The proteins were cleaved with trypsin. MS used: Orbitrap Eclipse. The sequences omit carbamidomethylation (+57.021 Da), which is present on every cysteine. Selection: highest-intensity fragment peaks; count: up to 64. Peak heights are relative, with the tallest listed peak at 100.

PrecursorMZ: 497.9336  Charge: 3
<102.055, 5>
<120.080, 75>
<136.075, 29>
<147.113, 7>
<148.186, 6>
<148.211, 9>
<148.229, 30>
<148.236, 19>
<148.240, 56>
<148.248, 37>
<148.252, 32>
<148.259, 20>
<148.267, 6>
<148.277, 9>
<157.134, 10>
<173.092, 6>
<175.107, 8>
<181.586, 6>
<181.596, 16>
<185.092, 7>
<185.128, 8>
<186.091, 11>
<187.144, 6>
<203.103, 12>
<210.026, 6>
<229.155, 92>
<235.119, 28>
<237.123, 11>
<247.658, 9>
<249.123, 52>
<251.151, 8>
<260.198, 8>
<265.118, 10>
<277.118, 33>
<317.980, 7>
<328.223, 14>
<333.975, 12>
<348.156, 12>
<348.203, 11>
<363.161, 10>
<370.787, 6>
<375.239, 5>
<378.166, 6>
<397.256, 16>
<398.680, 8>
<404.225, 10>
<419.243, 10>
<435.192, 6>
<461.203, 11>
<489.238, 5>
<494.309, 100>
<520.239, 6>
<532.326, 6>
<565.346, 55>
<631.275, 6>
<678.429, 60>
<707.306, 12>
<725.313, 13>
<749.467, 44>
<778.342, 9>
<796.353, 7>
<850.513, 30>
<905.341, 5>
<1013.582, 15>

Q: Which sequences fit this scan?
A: FETTYTALAPHLK
P(correct): 99%
Alternative assignments: none found

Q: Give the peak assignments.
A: 102.055 imm E, 120.080 imm F, 136.075 imm Y, 147.113 y_1, 157.134 int. AL-CO, 173.092 int. TA, 175.107 int. TT-CO, 185.092 int. TT-H2O, 185.128 int. AL, 203.103 int. TT, 235.119 int. PH, 237.123 int. TY-CO, 247.658 y_4 2+, 249.123 a_2, 251.151 int. HL, 260.198 y_2, 265.118 int. TY, 277.118 b_2, 348.203 int. PHL, 375.239 y_7 2+, 378.166 b_3, 397.256 y_3, 419.243 int. LAPH, 461.203 b_4-H2O, 494.309 y_4, 565.346 y_5, 678.429 y_6, 725.313 b_6-H2O, 749.467 y_7, 796.353 b_7-H2O, 850.513 y_8, 1013.582 y_9